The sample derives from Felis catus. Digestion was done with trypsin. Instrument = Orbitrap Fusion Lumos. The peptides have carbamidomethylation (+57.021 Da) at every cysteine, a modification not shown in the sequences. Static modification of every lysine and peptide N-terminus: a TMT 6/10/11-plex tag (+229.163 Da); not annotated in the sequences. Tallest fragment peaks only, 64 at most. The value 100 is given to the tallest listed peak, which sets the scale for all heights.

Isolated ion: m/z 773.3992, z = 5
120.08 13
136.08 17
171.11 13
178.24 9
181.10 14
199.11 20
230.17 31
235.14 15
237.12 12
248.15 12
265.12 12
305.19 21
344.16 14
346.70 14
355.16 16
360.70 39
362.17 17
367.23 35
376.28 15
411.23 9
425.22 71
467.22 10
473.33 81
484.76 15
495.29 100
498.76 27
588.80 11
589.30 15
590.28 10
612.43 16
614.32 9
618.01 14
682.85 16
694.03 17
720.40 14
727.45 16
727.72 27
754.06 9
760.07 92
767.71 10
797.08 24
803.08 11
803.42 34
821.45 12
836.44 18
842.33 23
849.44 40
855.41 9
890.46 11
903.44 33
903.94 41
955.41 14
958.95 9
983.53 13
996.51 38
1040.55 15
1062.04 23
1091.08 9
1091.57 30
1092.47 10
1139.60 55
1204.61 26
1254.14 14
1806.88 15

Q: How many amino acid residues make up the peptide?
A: Number of residues: 26.

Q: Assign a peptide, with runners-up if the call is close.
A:
  HQPQEFPTYVEPTNDEICEAFRKDPK | confident

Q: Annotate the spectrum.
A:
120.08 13 Imm-F
136.08 17 Imm-Y
171.11 13 internal-PT-CO
178.24 9 ?
181.10 14 internal-PT-H2O
199.11 20 internal-PT
230.17 31 intact tag
235.14 15 ?
237.12 12 internal-TY-CO
248.15 12 b2^2
265.12 12 internal-TY
305.19 21 ?
344.16 14 internal-PTY-H2O
346.70 14 ?
355.16 16 internal-PQE
360.70 39 b4^2
362.17 17 internal-PTY
367.23 35 b1
376.28 15 y1
411.23 9 ?
425.22 71 b5^2
467.22 10 ?
473.33 81 y2
484.76 15 ?
495.29 100 b2
498.76 27 b6^2
588.80 11 b8-H2O^2
589.30 15 b8-H2O^2 isotope
590.28 10 internal-PTYVE
612.43 16 ?
614.32 9 ?
618.01 14 ?
682.85 16 ?
694.03 17 y13^3
720.40 14 b4
727.45 16 ?
727.72 27 y14^3
754.06 9 ?
760.07 92 y15^3
767.71 10 ?
797.08 24 ?
803.08 11 y16^3
803.42 34 ?
821.45 12 a5
836.44 18 ?
842.33 23 ?
849.44 40 b5
855.41 9 ?
890.46 11 y18^3
903.44 33 ?
903.94 41 ?
955.41 14 ?
958.95 9 ?
983.53 13 y12^2
996.51 38 b6
1040.55 15 y13^2
1062.04 23 ?
1091.08 9 y14^2
1091.57 30 ?
1092.47 10 ?
1139.60 55 y15^2
1204.61 26 ?
1254.14 14 ?
1806.88 15 ?

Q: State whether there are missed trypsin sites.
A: Yes, 2: after R22 and K23.